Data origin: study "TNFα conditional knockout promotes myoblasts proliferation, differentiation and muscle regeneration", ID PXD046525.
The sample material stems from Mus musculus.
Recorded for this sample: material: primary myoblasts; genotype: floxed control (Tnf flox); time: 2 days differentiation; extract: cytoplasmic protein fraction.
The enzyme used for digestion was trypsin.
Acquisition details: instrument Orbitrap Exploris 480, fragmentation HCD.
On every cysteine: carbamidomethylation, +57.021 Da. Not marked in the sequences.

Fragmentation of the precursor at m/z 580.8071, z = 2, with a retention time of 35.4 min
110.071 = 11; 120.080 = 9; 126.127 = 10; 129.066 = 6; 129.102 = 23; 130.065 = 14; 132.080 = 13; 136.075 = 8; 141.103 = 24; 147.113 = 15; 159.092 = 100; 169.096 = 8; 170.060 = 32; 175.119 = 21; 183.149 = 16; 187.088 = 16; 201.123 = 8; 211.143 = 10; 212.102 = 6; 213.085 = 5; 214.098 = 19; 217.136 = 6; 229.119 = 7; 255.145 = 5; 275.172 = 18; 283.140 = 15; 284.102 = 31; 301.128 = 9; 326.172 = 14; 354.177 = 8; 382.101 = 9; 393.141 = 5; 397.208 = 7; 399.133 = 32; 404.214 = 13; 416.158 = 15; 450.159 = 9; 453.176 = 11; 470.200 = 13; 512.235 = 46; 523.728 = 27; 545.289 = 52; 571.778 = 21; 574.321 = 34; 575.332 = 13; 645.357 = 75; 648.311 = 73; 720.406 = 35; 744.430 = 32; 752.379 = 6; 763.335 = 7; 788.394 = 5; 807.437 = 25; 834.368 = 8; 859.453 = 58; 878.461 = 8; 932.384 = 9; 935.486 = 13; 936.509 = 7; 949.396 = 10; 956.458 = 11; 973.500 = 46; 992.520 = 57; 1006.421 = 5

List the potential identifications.
APGGASPTIFSR
Assignment confidence: 99%
Alternative assignments: none

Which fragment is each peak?
* 120.080 = imm(F)
* 141.103 = a2
* 169.096 = b2
* 175.119 = y1
* 212.102 = int(PGG)
* 255.145 = a4
* 283.140 = b4
* 354.177 = b5
* 404.214 = y7++
* 545.289 = y11++
* 720.406 = y6
* 752.379 = b9
* 807.437 = y7
* 878.461 = y8
* 935.486 = y9
* 992.520 = y10

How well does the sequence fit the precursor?
The expected m/z is 580.8066, making the error +0.9 ppm.

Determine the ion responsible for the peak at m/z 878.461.
m/z 878.461, ion y8, the last 8 residues (ASPTIFSR), charge 1+.

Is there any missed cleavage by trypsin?
Missed sites: 0.